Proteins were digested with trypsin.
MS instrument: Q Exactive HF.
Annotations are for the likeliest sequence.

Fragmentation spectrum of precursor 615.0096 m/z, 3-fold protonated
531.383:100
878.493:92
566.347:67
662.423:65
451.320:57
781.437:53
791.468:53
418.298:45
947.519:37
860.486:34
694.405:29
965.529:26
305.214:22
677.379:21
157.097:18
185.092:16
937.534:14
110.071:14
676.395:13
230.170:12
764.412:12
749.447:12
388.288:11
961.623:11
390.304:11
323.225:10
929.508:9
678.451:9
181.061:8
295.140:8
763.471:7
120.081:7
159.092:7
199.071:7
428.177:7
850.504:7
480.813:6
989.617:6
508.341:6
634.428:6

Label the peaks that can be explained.
y1 +K[TMTpro]	451.320
y2 +D	566.347
y3 +Q	694.405
y4 +S	781.437
b1 +[TMTpro]-L	418.298
b2 +L	531.383
b3 +M	662.423
b4 +E	791.468
b5 +S	878.493
b6 +S	965.529
y3-H2O	676.395
y3-NH3	677.379
y4-NH3	764.412
b5-H2O	860.486
b6-H2O	947.519
a1	390.304
a3	634.428
a4	763.471
a5	850.504
a6	937.534
SP-CO internal	157.097
SP internal	185.092
PSQD internal	428.177
tag ion	305.214

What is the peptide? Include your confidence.
  [TMTpro]-LLMESSPSQDK[TMTpro], probability 0.99

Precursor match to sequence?
The theoretical m/z is 615.0091, which gives an error of +0.9 ppm.

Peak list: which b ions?
b1, b2, b3, b4, b5 and b6.

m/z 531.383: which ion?
The signal at m/z 531.383 is annotated b2: the first 2 residues (LL), charge 1+.

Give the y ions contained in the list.
y1, y2, y3 and y4.